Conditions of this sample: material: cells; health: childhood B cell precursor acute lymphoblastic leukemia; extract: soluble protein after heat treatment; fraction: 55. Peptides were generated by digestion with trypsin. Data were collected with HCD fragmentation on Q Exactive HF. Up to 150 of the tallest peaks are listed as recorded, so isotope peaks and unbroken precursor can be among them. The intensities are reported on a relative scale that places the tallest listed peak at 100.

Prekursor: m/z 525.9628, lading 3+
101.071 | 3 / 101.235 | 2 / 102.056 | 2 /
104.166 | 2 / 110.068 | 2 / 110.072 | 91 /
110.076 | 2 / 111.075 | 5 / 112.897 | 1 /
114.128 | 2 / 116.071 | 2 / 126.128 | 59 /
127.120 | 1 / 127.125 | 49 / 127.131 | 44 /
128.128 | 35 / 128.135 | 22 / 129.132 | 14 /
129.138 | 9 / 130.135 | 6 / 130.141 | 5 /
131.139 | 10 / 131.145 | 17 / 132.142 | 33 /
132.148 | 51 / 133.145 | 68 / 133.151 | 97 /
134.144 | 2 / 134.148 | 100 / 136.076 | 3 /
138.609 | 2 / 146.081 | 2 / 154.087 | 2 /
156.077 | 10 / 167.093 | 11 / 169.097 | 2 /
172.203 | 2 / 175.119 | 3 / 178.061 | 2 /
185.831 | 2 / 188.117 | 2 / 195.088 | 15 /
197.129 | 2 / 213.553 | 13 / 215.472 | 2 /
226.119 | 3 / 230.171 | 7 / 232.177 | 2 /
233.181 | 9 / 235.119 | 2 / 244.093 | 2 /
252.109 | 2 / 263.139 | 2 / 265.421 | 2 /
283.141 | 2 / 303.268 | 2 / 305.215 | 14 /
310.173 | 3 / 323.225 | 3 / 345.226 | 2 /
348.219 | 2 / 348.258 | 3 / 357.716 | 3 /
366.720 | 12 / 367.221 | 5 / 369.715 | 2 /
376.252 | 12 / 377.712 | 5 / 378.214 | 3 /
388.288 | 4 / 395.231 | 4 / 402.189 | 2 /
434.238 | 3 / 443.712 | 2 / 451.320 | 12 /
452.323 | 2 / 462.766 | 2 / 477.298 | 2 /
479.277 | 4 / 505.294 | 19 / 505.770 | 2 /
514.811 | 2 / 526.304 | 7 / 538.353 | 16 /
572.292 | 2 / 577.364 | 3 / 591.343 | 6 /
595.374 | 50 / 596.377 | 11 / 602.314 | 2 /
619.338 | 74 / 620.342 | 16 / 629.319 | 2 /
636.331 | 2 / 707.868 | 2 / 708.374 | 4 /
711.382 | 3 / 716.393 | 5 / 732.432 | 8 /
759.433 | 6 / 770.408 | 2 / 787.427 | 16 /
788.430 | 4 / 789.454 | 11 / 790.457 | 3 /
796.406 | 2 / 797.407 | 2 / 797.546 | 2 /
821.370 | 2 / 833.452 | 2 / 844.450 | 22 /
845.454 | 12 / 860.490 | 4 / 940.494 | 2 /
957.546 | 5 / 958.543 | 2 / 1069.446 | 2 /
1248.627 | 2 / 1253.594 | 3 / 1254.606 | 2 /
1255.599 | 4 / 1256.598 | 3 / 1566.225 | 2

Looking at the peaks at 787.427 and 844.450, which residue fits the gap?
A difference of 57.023 is observed; it matches glycine (G), residue mass 57.021.

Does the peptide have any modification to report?
Yes. To be listed: a TMTpro tag on the N-terminus and a TMTpro tag on K10.

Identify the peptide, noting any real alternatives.
[TMTpro]-AENPAGHGSK[TMTpro] 99%

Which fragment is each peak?
102.056 → immonium E
110.072 → immonium H
111.075 → immonium H iso1
126.128 → reporter
127.120 → reporter
127.125 → reporter
127.131 → reporter
128.128 → reporter
128.135 → reporter
129.132 → reporter
129.138 → reporter
130.135 → reporter
130.141 → reporter
131.139 → reporter
131.145 → reporter
132.142 → reporter
132.148 → reporter
133.145 → reporter
133.151 → reporter
134.144 → reporter
134.148 → reporter
167.093 → int(GH-CO)
169.097 → int(PA)
195.088 → int(GH)
226.119 → int(PAG)
244.093 → int(EN)
252.109 → int(GHG)
283.141 → int(NPA)
305.215 → tag ion
348.258 → a(1)
357.716 → y(4)-H2O++
366.720 → y(4)++
367.221 → y(4)++ iso1
376.252 → b(1)
395.231 → y(5)++
451.320 → y(1)
452.323 → y(1) iso1
477.298 → a(2)
479.277 → y(7)++
505.294 → b(2)
538.353 → y(2)
577.364 → y(3)-H2O
591.343 → a(3)
595.374 → y(3)
596.377 → y(3) iso1
602.314 → b(3)-NH3
619.338 → b(3)
620.342 → b(3) iso1
716.393 → b(4)
732.432 → y(4)
759.433 → a(5)
770.408 → b(5)-NH3
787.427 → b(5)
788.430 → b(5) iso1
789.454 → y(5)
790.457 → y(5) iso1
844.450 → b(6)
845.454 → b(6) iso1
860.490 → y(6)
957.546 → y(7)
958.543 → y(7) iso1

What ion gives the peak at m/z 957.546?
Identity of m/z 957.546: y(7) - the last 7 residues (PAGHGSK), charge 1+.

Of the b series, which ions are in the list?
b1, b2, b3, b4, b5 and b6.